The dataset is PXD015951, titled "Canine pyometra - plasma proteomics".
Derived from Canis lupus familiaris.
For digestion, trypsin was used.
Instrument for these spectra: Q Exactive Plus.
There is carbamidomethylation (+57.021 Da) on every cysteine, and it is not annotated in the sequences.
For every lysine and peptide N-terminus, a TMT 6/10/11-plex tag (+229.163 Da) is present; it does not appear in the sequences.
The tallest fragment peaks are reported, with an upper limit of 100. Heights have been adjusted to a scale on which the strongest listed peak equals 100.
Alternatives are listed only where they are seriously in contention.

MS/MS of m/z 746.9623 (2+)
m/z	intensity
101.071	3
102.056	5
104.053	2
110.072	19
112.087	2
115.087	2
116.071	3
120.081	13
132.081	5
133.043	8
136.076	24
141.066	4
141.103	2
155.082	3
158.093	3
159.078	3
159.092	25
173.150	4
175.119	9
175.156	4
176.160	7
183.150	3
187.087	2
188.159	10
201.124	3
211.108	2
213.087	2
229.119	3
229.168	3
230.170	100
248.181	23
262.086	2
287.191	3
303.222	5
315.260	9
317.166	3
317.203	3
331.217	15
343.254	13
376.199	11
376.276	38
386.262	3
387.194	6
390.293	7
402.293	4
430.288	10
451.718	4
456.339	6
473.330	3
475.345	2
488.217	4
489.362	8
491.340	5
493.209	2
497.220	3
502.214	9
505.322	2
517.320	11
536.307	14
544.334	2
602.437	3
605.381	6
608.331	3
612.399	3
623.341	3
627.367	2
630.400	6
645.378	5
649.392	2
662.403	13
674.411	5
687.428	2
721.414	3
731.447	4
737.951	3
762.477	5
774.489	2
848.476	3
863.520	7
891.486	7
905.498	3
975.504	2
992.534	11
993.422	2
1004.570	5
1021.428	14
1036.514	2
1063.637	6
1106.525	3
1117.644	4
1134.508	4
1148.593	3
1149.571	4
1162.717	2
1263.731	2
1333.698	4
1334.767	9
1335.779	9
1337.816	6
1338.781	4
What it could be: {"TVSLTCLIK": "tentative", "TVSITCLIK": "tentative"}
Precursor neutral mass: 1491.910 Da
Interpreted peaks (best match): whole tag (230.170) | y1 (376.276) | b1 (331.217) | b3 (517.320) | b2 (430.288) | y2 (489.362) | imm C(cam) (133.043) | y5 (863.520) | b6 (891.486) | y7 (1063.637) | b4 (630.400) | b7 (1004.570) | a1 (303.222) | y4 (762.477) | b5 (731.447) | b8 (1117.644) | a2 (402.293) | y3 (602.437) | b4-H2O (612.399) | parent-H2O²⁺ (737.951) | y8 (1162.717)